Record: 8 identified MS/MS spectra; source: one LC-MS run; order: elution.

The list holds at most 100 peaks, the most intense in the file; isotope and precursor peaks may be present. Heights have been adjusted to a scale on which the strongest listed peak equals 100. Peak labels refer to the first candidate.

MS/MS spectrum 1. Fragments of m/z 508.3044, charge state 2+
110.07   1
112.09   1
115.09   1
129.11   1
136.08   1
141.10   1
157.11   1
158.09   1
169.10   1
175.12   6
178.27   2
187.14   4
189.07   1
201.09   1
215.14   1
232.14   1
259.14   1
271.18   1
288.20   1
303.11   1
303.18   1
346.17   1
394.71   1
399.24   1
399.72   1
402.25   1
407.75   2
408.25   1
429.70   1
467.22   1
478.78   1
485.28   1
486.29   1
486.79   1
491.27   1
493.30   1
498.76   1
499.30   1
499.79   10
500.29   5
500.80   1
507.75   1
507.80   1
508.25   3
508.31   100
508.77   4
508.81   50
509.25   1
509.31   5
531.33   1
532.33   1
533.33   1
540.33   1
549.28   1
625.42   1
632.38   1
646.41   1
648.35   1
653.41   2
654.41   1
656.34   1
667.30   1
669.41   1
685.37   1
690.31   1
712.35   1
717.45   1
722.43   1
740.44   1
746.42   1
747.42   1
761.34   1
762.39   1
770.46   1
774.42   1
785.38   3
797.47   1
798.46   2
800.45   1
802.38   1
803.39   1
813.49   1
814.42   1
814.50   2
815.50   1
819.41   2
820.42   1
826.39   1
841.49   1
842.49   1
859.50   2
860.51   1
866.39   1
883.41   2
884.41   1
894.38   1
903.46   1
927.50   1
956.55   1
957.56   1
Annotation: 175.12 = y1, 632.38 = y6, 746.42 = y7, 859.50 = y8, 540.33 = b5, 653.41 = b6, 740.44 = b7, 841.49 = b8, 157.11 = y1-H2O, 158.09 = y1-NH3, 259.14 = y2-NH3, 346.17 = y3-NH3, 722.43 = b7-H2O, 625.42 = a6, 813.49 = a8, 499.30 = prec-H2O^2+, 499.79 = prec-NH3^2+, 508.31 = prec^2+, 112.09 = R-NH3 immonium, 500.29 = prec-NH3^2+ isotope, 500.80 = prec-NH3^2+ 2nd isotope, 508.81 = prec^2+ isotope, 509.31 = prec^2+ 2nd isotope, 654.41 = b6 isotope, 747.42 = y7 isotope, 842.49 = b8 isotope, 860.51 = y8 isotope
Call: RLNGVISTR (prob. 0.99)
Calculated monoisotopic mass: 1014.5934 Da | Matched intensity: 74% | Bonds covered: 7 of 8 | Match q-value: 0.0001 | Stretches of unproven order: G4-V5
Probably mixed in: MGNYM[Oxidation]VQR (2+), giving 189.07 = b2, 303.11 = b3, 303.18 = y2, 402.25 = y3, 549.28 = y4, 712.35 = y5, 826.39 = y6, 883.41 = y7

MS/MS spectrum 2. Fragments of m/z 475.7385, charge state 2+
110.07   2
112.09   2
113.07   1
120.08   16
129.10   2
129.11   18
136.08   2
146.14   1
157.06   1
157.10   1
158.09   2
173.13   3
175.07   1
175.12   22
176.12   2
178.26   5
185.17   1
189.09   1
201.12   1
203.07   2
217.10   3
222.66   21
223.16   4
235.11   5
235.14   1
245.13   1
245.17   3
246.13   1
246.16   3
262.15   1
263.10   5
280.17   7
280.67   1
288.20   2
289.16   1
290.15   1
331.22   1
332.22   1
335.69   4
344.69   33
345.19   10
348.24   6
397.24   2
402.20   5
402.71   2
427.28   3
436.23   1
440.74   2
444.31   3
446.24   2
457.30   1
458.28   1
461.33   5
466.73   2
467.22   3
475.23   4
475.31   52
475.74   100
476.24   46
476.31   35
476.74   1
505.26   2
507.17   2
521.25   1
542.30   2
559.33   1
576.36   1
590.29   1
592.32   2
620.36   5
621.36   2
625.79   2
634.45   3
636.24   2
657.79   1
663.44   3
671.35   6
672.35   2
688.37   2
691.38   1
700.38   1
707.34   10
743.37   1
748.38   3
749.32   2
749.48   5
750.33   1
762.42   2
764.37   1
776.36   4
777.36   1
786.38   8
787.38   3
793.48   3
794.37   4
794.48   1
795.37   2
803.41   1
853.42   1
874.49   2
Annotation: 175.12 = y1, 331.22 = y2, 444.31 = y3, 559.33 = y4, 280.17 = y4^2+, 688.37 = y5, 344.69 = y5^2+, 803.41 = y6, 402.20 = y6^2+, 263.10 = b2, 507.17 = b4, 776.36 = b6, 158.09 = y1-NH3, 427.28 = y3-NH3, 542.30 = y4-NH3, 671.35 = y5-NH3, 335.69 = y5-H2O^2+, 786.38 = y6-NH3, 235.11 = a2, 466.73 = prec-H2O^2+, 467.22 = prec-NH3^2+, 475.74 = prec^2+, 112.09 = R-NH3 immonium, 120.08 = F immonium, 176.12 = y1 isotope, 280.67 = y4^2+ isotope, 345.19 = y5^2+ isotope, 402.71 = y6^2+ isotope, 476.24 = prec^2+ isotope, 476.74 = prec^2+ 2nd isotope, 672.35 = y5-NH3 isotope, 777.36 = b6 isotope, 787.38 = y6-NH3 isotope
Call: FDEDLRR (prob. 0.99)
Calculated monoisotopic mass: 949.4617 Da | Matched intensity: 54% | Bonds covered: 6 of 6 | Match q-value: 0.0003 | Stretches of unproven order: none

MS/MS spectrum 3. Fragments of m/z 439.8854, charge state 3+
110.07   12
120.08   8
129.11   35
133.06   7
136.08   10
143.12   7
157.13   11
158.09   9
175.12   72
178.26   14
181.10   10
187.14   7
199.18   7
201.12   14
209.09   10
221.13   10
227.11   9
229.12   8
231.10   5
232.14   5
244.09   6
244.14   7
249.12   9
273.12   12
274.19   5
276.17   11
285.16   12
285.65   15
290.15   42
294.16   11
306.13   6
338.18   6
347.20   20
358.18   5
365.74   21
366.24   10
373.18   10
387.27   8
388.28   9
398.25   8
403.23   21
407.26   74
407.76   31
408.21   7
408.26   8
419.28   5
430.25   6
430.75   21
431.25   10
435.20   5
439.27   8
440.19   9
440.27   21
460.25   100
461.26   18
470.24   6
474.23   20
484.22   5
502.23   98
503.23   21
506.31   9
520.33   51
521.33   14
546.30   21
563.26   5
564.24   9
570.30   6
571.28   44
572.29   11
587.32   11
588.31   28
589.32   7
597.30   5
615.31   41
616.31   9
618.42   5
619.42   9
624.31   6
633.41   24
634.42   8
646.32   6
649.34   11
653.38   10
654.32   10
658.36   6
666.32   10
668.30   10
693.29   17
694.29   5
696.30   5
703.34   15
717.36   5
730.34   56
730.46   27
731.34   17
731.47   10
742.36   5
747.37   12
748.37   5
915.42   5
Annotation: 175.12 = y1, 290.15 = y2, 403.23 = y3, 460.25 = y4, 588.31 = y5, 703.34 = y6, 244.14 = b2, 373.18 = b3, 502.23 = b4, 615.31 = b5, 730.34 = b6, 915.42 = b8, 158.09 = y1-NH3, 273.12 = y2-NH3, 570.30 = y5-H2O, 571.28 = y5-NH3, 285.65 = y5-H2O^2+, 227.11 = b2-NH3, 484.22 = b4-H2O, 597.30 = b5-H2O, 563.26 = b10-H2O^2+, 474.23 = a4, 587.32 = a5, 201.12 = internal-LD-CO, 229.12 = internal-LD, 244.09 = internal-DQ, 461.26 = y4 isotope, 503.23 = b4 isotope, 572.29 = y5-NH3 isotope, 589.32 = y5 isotope, 616.31 = b5 isotope, 731.34 = b6 isotope
Call: SREELDQGLDR (prob. 0.99)
Calculated monoisotopic mass: 1316.6321 Da | Matched intensity: 48% | Bonds covered: 9 of 10 | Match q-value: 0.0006 | Stretches of unproven order: S1-R2

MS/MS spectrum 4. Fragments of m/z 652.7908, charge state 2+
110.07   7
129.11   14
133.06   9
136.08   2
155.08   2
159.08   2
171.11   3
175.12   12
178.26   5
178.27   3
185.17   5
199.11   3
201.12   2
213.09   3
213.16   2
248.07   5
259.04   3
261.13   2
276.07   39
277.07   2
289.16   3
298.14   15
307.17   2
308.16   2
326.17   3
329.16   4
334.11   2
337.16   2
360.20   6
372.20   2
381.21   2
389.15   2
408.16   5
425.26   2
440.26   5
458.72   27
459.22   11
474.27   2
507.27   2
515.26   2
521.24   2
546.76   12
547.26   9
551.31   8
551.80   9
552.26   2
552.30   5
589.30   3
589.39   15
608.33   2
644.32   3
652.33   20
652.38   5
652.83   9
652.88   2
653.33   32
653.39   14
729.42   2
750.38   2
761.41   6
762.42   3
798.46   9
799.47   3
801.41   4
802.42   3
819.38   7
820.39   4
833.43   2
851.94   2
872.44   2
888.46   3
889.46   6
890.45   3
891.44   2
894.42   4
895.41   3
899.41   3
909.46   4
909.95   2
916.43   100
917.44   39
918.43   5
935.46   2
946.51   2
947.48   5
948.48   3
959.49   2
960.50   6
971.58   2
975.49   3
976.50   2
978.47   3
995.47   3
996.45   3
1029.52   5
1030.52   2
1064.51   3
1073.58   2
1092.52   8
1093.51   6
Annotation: 175.12 = y1, 474.27 = y4, 819.38 = y7, 916.43 = y8, 458.72 = y8^2+, 1029.52 = y9, 515.26 = y9^2+, 276.07 = b2, 389.15 = b3, 899.41 = y8-NH3, 248.07 = a2, 155.08 = internal-PG, 171.11 = internal-GI, 277.07 = b2 isotope, 459.22 = y8^2+ isotope, 917.44 = y8 isotope, 918.43 = y8 2nd isotope, 1030.52 = y9 isotope
Call: DC[Carbamidomethyl]IPGC[Carbamidomethyl]QGIER (prob. 0.99)
Calculated monoisotopic mass: 1303.5649 Da | Matched intensity: 40% | Bonds covered: 5 of 10 | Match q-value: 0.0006 | Stretches of unproven order: D1-C2, G5-Q7, G8-E10

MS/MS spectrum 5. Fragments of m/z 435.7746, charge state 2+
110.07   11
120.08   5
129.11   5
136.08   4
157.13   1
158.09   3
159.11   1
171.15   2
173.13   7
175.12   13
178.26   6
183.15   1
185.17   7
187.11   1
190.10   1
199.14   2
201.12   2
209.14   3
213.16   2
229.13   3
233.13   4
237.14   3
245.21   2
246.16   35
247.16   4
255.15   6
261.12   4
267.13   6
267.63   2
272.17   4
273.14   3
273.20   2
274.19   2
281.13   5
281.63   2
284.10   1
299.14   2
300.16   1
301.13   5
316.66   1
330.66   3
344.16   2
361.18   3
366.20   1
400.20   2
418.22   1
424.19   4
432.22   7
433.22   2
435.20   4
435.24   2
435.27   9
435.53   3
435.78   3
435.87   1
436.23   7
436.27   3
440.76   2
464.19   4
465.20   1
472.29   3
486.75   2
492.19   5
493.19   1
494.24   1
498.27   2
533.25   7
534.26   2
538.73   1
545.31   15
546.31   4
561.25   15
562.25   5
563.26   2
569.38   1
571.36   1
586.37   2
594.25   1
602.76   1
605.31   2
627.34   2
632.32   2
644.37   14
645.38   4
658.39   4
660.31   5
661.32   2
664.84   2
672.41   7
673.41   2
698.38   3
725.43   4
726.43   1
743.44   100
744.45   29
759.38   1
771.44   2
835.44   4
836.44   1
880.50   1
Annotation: 175.12 = y1, 274.19 = y2, 472.29 = y4, 571.36 = y5, 658.39 = y6, 213.16 = b2, 158.09 = y1-NH3, 185.17 = a2, 435.78 = prec^2+
Call: VISVPTVR (prob. 0.90)
Calculated monoisotopic mass: 869.5335 Da | Matched intensity: 8% | Bonds covered: 5 of 7 | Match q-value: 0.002 | Stretches of unproven order: V1-I2, P5-T6

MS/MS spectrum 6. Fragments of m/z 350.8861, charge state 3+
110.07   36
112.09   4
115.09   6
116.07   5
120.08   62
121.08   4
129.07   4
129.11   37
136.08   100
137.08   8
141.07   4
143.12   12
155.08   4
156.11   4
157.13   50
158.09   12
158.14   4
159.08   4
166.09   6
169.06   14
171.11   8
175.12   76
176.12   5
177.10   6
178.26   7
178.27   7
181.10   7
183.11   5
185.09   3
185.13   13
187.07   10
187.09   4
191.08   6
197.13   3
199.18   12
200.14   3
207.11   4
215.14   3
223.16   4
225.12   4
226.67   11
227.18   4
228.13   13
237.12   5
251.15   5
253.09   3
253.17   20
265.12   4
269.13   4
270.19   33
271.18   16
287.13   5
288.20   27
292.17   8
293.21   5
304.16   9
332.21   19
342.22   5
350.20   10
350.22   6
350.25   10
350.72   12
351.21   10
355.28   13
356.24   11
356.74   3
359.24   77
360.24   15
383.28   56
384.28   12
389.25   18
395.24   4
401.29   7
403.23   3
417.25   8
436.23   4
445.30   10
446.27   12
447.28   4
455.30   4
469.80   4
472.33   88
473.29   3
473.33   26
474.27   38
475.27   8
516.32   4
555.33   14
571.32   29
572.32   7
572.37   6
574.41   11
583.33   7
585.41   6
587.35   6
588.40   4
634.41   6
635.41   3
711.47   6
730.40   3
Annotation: 175.12 = y1, 304.16 = y2, 417.25 = y3, 474.27 = y4, 571.32 = y5, 270.19 = b2, 383.28 = b3, 634.41 = b6, 158.09 = y1-NH3, 287.13 = y2-NH3, 253.17 = b2-NH3, 355.28 = a3, 112.09 = R-NH3 immonium, 176.12 = y1 isotope, 384.28 = b3 isotope, 475.27 = y4 isotope, 635.41 = b6 isotope
Call: LRLPPGLER (prob. 0.99)
Calculated monoisotopic mass: 1049.6346 Da | Matched intensity: 25% | Bonds covered: 7 of 8 | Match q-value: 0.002 | Stretches of unproven order: L1-R2

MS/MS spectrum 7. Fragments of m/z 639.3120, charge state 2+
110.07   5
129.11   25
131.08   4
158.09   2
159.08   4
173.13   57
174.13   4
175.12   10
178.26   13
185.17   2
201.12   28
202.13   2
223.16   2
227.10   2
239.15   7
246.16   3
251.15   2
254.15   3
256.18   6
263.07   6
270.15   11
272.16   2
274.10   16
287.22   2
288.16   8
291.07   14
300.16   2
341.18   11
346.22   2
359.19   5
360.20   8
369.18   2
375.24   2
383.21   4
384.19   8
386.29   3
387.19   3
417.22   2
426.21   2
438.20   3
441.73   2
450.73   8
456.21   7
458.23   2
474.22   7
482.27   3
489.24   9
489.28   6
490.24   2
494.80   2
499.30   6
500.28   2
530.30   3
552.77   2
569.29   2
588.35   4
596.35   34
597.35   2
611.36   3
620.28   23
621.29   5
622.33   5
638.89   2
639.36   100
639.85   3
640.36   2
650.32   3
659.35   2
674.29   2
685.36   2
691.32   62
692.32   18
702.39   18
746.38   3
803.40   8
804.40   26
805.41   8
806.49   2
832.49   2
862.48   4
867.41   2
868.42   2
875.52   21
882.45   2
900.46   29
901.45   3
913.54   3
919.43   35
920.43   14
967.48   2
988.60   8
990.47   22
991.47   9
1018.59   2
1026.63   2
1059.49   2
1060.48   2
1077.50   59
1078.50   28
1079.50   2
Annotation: 175.12 = y1, 246.16 = y2, 360.20 = y3, 489.24 = y4, 620.28 = y5, 691.32 = y6, 804.40 = y7, 919.43 = y8, 990.47 = y9, 1077.50 = y10, 201.12 = b2, 288.16 = b3, 359.19 = b4, 474.22 = b5, 158.09 = y1-NH3, 674.29 = y6-NH3, 1059.49 = y10-H2O, 270.15 = b3-H2O, 341.18 = b4-H2O, 456.21 = b5-H2O, 569.29 = b6-H2O, 173.13 = a2, 131.08 = internal-SA-CO, 159.08 = internal-SA, 254.15 = internal-LSA-H2O, 272.16 = internal-LSA, 274.10 = internal-SAD, 300.16 = internal-ADI, 387.19 = internal-LSAD, 174.13 = a2 isotope, 202.13 = b2 isotope, 490.24 = y4 isotope, 621.29 = y5 isotope, 692.32 = y6 isotope, 805.41 = y7 isotope, 920.43 = y8 isotope, 991.47 = y9 isotope, 1060.48 = y10-H2O isotope, 1078.50 = y10 isotope, 1079.50 = y10 2nd isotope
Call: SLSADIAMENAR (prob. 0.99)
Calculated monoisotopic mass: 1276.6082 Da | Matched intensity: 55% | Bonds covered: 10 of 11 | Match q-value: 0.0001 | Stretches of unproven order: S1-L2

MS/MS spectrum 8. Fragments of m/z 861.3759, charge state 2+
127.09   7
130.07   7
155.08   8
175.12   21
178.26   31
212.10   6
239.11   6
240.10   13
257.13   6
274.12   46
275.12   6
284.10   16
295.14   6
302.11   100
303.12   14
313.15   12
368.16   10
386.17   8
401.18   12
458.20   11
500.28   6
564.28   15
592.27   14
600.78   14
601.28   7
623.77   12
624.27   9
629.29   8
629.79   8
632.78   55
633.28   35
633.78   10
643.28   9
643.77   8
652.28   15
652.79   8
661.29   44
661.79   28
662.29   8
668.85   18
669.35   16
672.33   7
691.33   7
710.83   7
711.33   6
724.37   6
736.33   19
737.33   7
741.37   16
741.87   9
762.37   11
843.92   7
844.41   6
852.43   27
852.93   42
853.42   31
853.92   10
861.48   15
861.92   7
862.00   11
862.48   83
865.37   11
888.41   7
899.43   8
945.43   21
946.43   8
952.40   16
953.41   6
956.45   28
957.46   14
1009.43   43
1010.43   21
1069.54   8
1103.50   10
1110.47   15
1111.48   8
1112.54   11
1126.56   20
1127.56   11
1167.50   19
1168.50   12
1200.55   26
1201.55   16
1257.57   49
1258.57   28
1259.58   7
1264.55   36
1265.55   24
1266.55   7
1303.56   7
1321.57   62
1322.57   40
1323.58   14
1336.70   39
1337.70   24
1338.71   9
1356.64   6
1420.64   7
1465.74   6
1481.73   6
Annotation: 175.12 = y1, 564.28 = y4, 736.33 = y6, 865.37 = y7, 952.40 = y8, 1009.43 = y9, 1110.47 = y10, 1167.50 = y11, 1264.55 = y12, 632.78 = y12^2+, 1321.57 = y13, 661.29 = y13^2+, 1420.64 = y14, 710.83 = y14^2+, 302.11 = b2, 401.18 = b3, 458.20 = b4, 500.28 = y4-CH4SO, 672.33 = y6-CH4SO, 888.41 = y8-CH4SO, 945.43 = y9-CH4SO, 1103.50 = y11-CH4SO, 1200.55 = y12-CH4SO, 600.78 = y12-CH4SO^2+, 623.77 = y12-H2O^2+, 1257.57 = y13-CH4SO, 1303.56 = y13-H2O, 629.29 = y13-CH4SO^2+, 652.28 = y13-H2O^2+, 1356.64 = y14-CH4SO, 284.10 = b2-H2O, 274.12 = a2, 127.09 = internal-GP-CO, 155.08 = internal-GP, 212.10 = internal-GPG, 313.15 = internal-GPGT, 275.12 = a2 isotope, 303.12 = b2 isotope, 601.28 = y12-CH4SO^2+ isotope, 624.27 = y12-H2O^2+ isotope, 629.79 = y13-CH4SO^2+ isotope, 633.28 = y12^2+ isotope, 633.78 = y12^2+ 2nd isotope, 652.79 = y13-H2O^2+ isotope, 661.79 = y13^2+ isotope, 662.29 = y13^2+ 2nd isotope, 711.33 = y14^2+ isotope, 737.33 = y6 isotope, 946.43 = y9-CH4SO isotope, 953.41 = y8 isotope, 1010.43 = y9 isotope, 1111.48 = y10 isotope, 1168.50 = y11 isotope, 1201.55 = y12-CH4SO isotope, 1258.57 = y13-CH4SO isotope, 1259.58 = y13-CH4SO 2nd isotope, 1265.55 = y12 isotope, 1266.55 = y12 2nd isotope, 1322.57 = y13 isotope, 1323.58 = y13 2nd isotope
Call: DWVGPGTGSEGDM[Oxidation]LER (prob. 0.99)
Calculated monoisotopic mass: 1720.7363 Da | Matched intensity: 64% | Bonds covered: 11 of 15 | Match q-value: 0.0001 | Stretches of unproven order: D1-W2, G11-D12, M13-E15

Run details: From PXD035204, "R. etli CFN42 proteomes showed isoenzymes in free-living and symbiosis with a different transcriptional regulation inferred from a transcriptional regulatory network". The sample was sourced from Rhizobium etli CFN 42. Experimental condition: strain: CFN42; material: free-living cells; setting: free-living culture; time: 6 h growth; medium: minimal medium with ammonium chloride and succinate. Protease for the digest: trypsin. Mass spectrometer: LTQ. Fragmentation method: HCD.